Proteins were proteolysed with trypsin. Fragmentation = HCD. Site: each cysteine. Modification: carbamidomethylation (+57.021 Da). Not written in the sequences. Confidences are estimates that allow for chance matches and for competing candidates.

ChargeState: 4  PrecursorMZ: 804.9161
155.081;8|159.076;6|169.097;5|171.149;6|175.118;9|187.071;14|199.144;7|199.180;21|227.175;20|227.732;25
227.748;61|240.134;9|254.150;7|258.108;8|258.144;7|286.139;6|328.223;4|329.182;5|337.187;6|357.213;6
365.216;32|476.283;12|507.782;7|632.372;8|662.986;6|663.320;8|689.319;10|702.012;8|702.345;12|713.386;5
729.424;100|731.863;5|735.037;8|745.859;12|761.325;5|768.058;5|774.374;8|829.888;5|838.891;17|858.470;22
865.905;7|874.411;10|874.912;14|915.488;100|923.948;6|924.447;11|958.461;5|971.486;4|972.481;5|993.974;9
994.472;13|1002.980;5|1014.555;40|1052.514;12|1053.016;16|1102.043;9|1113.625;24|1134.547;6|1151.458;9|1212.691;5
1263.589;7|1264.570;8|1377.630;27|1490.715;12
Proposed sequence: ILTVEDHYYEGGIGEAVSAVVVGEPGVTVTR, 99%
Elemental formula: C143H226N36O48 | Measured neutral mass: 3215.635 Da | Order not shown by the fragments: V4-Y8, S18-A19, G26-V27, T28-T30
Ions assigned:
m/z 155.08: int PG
m/z 159.08: int SA
m/z 171.15: int VV-CO
m/z 175.12: y1
m/z 187.07: int EG
m/z 199.14: int VV
m/z 199.18: a2
m/z 227.18: b2
m/z 240.13: int AVS-H2O
m/z 254.15: int PGV
m/z 258.11: int GEA
m/z 258.14: int AVS
m/z 286.14: int VGE
m/z 328.22: b3
m/z 329.18: int AVSA
m/z 357.21: int VSAV
m/z 365.22: y7²⁺
m/z 476.28: y4
m/z 507.78: y10²⁺
m/z 632.37: y6
m/z 689.32: b12²⁺
m/z 729.42: y7
m/z 745.86: b13²⁺
m/z 774.37: b14²⁺
m/z 829.89: b15-H2O²⁺
m/z 838.89: b15²⁺
m/z 858.47: y8
m/z 874.41: b16²⁺
m/z 874.91: b16²⁺ iso1
m/z 915.49: y9
m/z 923.95: b17²⁺
m/z 924.45: b17²⁺ iso1
m/z 958.46: b18-H2O²⁺
m/z 971.49: b8
m/z 972.48: b8 iso1
m/z 993.97: b19-H2O²⁺
m/z 994.47: b19-H2O²⁺ iso1
m/z 1002.98: b19²⁺
m/z 1014.56: y10
m/z 1052.51: b20²⁺
m/z 1053.02: b20²⁺ iso1
m/z 1102.04: b21²⁺
m/z 1113.63: y11
m/z 1134.55: b9
m/z 1212.69: y12
m/z 1263.59: b10
m/z 1377.63: b12
m/z 1490.72: b13